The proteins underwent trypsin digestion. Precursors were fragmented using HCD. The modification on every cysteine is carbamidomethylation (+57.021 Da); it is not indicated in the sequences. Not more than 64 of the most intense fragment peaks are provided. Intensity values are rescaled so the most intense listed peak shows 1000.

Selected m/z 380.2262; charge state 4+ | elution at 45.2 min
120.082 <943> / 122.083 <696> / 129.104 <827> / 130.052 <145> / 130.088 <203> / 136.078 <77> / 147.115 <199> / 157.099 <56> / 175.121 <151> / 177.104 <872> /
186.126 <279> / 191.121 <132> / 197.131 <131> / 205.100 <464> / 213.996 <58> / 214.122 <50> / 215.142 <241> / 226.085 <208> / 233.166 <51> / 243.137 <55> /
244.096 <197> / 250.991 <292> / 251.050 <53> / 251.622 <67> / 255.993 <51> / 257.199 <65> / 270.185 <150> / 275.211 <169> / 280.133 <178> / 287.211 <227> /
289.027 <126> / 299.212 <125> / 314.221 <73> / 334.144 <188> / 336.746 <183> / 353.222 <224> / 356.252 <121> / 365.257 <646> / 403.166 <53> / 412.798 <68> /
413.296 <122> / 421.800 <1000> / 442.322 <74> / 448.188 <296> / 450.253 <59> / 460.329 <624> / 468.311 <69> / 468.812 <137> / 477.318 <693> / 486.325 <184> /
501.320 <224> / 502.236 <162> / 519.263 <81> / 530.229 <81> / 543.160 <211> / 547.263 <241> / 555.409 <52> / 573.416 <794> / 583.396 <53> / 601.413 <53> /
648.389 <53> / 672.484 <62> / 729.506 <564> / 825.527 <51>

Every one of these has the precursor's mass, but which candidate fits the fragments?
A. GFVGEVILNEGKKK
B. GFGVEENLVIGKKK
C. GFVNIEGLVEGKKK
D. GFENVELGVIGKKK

The answer is D. The matched b and y ions number 5 for A, 8 for B, 5 for C and 14 for D.

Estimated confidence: 0.99
Peak identities: 147.12 (y1); 275.21 (y2); 460.33 (y4); 573.42 (y5); 287.21 (y5 2+); 672.48 (y6); 336.75 (y6 2+); 729.51 (y7); 365.26 (y7 2+); 421.80 (y8 2+); 486.33 (y9 2+); 205.10 (b2); 334.14 (b3); 448.19 (b4); 547.26 (b5); 129.10 (y1-H2O); 130.09 (y1-NH3); 257.20 (y2-H2O); 442.32 (y4-H2O); 477.32 (y9-H2O 2+); 530.23 (b5-NH3); 177.10 (a2); 519.26 (a5); 157.10 (int GV); 186.13 (int GK); 214.12 (int NV); 215.14 (int EL-CO); 226.09 (int EN-H2O); 243.14 (int EL); 244.10 (int EN); 270.19 (int LGV); 299.21 (int IGK); 314.22 (int GKK); 120.08 (Imm-F)